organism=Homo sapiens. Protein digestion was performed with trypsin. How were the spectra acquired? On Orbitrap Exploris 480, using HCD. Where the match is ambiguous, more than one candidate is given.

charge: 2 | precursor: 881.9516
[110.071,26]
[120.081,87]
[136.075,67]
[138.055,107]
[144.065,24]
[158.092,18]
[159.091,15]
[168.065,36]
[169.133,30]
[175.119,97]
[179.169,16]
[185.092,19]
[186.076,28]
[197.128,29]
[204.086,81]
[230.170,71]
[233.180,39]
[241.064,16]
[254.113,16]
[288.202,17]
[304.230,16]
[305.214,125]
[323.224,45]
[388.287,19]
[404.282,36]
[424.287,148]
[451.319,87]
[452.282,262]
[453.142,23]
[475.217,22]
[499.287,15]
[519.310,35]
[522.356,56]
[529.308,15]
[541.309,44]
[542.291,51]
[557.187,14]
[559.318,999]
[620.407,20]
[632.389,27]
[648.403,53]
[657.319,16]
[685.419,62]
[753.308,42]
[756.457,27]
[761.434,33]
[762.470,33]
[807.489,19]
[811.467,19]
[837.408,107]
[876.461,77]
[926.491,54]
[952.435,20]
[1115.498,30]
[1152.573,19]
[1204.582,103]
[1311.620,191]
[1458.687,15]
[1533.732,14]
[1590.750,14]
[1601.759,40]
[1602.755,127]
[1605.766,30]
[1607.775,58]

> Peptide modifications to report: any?
Yes, it is modified: a TMTpro tag on the N-terminus.

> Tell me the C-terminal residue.
Residue: arginine (R).

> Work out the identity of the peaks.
[(175.119, "y1"), (288.202, "y2"), (559.318, "y5"), (837.408, "y7"), (952.435, "y8"), (1115.498, "y9"), (1311.620, "y11"), (452.282, "b1"), (648.403, "b3"), (811.467, "b4"), (926.491, "b5"), (1204.582, "b7"), (158.092, "y1-NH3"), (541.309, "y5-H2O"), (542.291, "y5-NH3"), (657.319, "y6-NH3"), (424.287, "a1"), (620.407, "a3"), (169.133, "int PV-CO"), (185.092, "int PS"), (197.128, "int PV"), (475.217, "int PVYD"), (557.187, "int YDYD"), (753.308, "int PVYDYD"), (120.081, "immonium F"), (136.075, "immonium Y"), (305.214, "whole tag")]

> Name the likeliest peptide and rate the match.
1. (tmtpro)-FPVYDYDPSSLR (prob. 0.99)